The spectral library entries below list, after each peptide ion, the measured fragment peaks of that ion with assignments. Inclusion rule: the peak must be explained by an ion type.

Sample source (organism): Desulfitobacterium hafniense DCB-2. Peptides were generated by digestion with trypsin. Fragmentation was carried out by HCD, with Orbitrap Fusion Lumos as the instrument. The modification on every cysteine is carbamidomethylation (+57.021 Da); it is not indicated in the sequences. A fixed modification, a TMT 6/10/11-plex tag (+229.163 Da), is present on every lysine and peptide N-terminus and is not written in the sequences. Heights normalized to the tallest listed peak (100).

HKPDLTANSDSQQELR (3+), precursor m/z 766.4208
x=1573.759 y=10 label=y(14)+
x=1361.677 y=14 label=y(12)+
x=1248.592 y=6 label=y(11)+
x=1148.545 y=6 label=y(10)+ M+1
x=1147.545 y=5 label=y(10)+
x=1076.505 y=6 label=y(9)+
x=962.464 y=4 label=y(8)+
x=918.562 y=3 label=b(4)-H2O+
x=875.429 y=3 label=y(7)+
x=769.431 y=7 label=b(10)++
x=760.402 y=24 label=y(6)+
x=724.494 y=4 label=b(2)+
x=668.397 y=6 label=b(8)++
x=575.857 y=6 label=b(6)++
x=525.835 y=5 label=b(5)++ M+1
x=525.335 y=4 label=b(5)++
x=468.792 y=30 label=b(4)++
x=367.233 y=13 label=b(1)+
x=362.751 y=11 label=b(2)++
x=339.237 y=6 label=a(1)+
x=288.206 y=11 label=y(2)+
x=271.179 y=4 label=y(2)-NH3+
x=230.172 y=100 label=intact tag
x=175.121 y=13 label=y(1)+
x=158.094 y=4 label=y(1)-NH3+
x=110.072 y=4 label=imm(H)
Assignment confidence: 99%

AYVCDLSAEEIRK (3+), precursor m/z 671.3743
x=1548.835 y=6 label=y(11)+
x=1449.767 y=17 label=y(10)+
x=1367.643 y=9 label=b(10)+
x=1289.736 y=10 label=y(9)+
x=1272.713 y=5 label=y(9)-NH3+
x=1238.598 y=9 label=b(9)+
x=1174.708 y=12 label=y(8)+
x=1109.560 y=5 label=b(8)+
x=1061.621 y=18 label=y(7)+
x=1044.598 y=10 label=y(7)-NH3+
x=1038.520 y=10 label=b(7)+
x=1020.508 y=6 label=b(7)-H2O+
x=974.589 y=9 label=y(6)+
x=957.562 y=7 label=y(6)-NH3+
x=951.488 y=11 label=b(6)+
x=886.527 y=10 label=y(5)-NH3+
x=856.956 y=22 label=y(12)++ M+1
x=856.454 y=12 label=y(12)++
x=838.403 y=78 label=b(5)+
x=774.922 y=14 label=y(11)++
x=774.510 y=4 label=y(4)+
x=757.483 y=13 label=y(4)-NH3+
x=725.387 y=17 label=y(10)++
x=723.375 y=10 label=b(4)+
x=665.370 y=5 label=precursor-H2O+++
x=645.465 y=7 label=y(3)+
x=628.440 y=15 label=y(3)-NH3+
x=587.858 y=43 label=y(8)++
x=563.344 y=29 label=b(3)+
x=535.349 y=8 label=a(3)+
x=531.315 y=4 label=y(7)++
x=515.355 y=19 label=y(2)-NH3+
x=464.275 y=38 label=b(2)+
x=436.279 y=13 label=a(2)+
x=387.759 y=13 label=y(4)++
x=376.279 y=26 label=y(1)+
x=375.137 y=4 label=int VCD
x=323.237 y=32 label=y(3)++
x=314.724 y=3 label=y(3)-NH3++
x=301.210 y=36 label=b(1)+
x=288.121 y=4 label=int SAE
x=276.067 y=14 label=int CD
x=273.215 y=26 label=a(1)+
x=263.141 y=4 label=int YV
x=259.095 y=5 label=int EE
x=235.146 y=10 label=int YV-CO
x=230.172 y=100 label=intact tag
x=159.078 y=4 label=int SA
x=136.077 y=25 label=imm(Y)
x=133.044 y=5 label=imm(C(cam))
x=102.056 y=4 label=imm(E)
Assignment confidence: 99%